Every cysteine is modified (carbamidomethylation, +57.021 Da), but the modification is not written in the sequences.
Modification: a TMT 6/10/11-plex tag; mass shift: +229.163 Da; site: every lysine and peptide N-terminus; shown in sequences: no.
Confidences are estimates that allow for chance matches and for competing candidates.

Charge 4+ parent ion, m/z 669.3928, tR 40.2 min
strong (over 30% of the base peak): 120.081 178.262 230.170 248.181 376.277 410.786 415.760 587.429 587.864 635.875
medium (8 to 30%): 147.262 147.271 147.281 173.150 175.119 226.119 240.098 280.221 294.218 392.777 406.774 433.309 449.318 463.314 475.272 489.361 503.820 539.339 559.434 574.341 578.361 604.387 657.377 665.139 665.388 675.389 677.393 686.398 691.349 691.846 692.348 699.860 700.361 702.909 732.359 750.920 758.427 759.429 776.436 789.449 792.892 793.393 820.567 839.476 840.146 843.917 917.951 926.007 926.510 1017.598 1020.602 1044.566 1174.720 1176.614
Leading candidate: KPQLTEDTEPAADSKK 0.99
Chemical formula: C106[13C]16H204N24[15N]4O37
Calculated monoisotopic mass: 2673.5360 Da
Precursor error: +2.3 ppm
Matched intensity: 44%
Bond coverage: 11 of 15
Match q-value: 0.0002
Source protein: Breast cancer type 1 susceptibility protein homolog (Brca1, A0A8C2M647)
Residues: 682-697
Protein's organism: Cricetulus griseus
Stretches of unproven order: P2-Q3, T5-E6, A12-D13, S14-K15
Peak assignments: intact tag 230.170 | y7++ 587.864 | y3++ 410.786 | b7++ 635.875 | y1 376.277 | b1 587.429 | b9++ 750.920 | b3++ 406.774 | y7 1174.720 | b8++ 686.398 | b8-H2O++ 677.393 | b4++ 463.314 | y9++ 702.909 | b1++ 294.218 | y15++ 1044.566 | precursor-NH3++++ 665.139 | y6++ 539.339 | b6++ 578.361 | y3 820.567 | y5++ 503.820 | precursor-NH3++++ isotope 665.388 | a1 559.434

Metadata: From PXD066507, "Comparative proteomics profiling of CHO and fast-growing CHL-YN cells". The sample was obtained from Cricetulus griseus. Protein digestion was performed with trypsin. Instrument: Orbitrap Fusion Lumos, HCD.